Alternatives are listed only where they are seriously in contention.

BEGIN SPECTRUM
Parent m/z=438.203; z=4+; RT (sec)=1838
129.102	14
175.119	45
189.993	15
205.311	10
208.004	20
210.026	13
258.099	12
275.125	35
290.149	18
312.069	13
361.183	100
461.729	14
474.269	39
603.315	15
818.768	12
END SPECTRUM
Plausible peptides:
1) HHSPDRDSSQEIADR (confidence 90%)
Formula: C69H108N26O28
Monoisotopic mass: 1748.7826 Da
Intensity explained: 67%
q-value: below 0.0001
Observed mass: 1748.783 Da
Order taken from the database: S3-Q10
Marked peaks:
175.119,y1
275.125,b2
290.149,y2
361.183,y3
474.269,y4
603.315,y5

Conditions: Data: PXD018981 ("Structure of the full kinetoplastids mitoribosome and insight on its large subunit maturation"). The study covers Leishmania tarentolae and Trypanosoma cruzi cruzi. Digested with trypsin. Instrument: Q Exactive, HCD.